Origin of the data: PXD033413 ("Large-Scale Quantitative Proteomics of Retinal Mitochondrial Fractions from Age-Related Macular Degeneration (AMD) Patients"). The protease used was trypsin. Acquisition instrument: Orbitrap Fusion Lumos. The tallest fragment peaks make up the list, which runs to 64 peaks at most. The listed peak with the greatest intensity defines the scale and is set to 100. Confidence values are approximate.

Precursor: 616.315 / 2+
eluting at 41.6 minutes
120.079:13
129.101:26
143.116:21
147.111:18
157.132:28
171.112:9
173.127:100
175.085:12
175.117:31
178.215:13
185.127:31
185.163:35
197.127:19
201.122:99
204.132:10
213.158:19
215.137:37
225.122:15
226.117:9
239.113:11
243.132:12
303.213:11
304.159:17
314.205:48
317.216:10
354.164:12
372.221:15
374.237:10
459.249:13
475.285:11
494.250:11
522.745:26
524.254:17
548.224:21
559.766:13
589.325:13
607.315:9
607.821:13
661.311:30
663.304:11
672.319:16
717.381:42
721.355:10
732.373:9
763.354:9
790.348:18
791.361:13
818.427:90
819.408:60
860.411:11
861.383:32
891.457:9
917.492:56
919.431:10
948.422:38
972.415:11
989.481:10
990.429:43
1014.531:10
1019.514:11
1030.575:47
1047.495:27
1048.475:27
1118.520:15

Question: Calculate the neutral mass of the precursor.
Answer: Subtract 1.00728 from the m/z and multiply the result by 2: 1230.615 Da.

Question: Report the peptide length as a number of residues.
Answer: Number of residues: 10.

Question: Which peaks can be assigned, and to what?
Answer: 175.117 [y1], 672.319 [y5], 819.408 [y6], 948.422 [y7], 1047.495 [y8], 524.254 [y8++], 1118.520 [y9], 559.766 [y9++], 185.127 [b2], 157.132 [a2], 607.315 [precursor-H2O++], 120.079 [Imm-F], 607.821 [precursor-H2O++ 13C]

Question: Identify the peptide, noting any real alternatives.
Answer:
#1 IAVEFC[Carbamidomethyl]HVTR [0.99]
Likely also present: TVIVTGANTGIGK (2+), giving 147.111 [y1], 201.122 [b2], 204.132 [y2], 314.205 [b3], 317.216 [y3], 374.237 [y4], 475.285 [y5], 589.325 [y6], 717.381 [y8], 818.427 [y9], 917.492 [y10], 1030.575 [y11]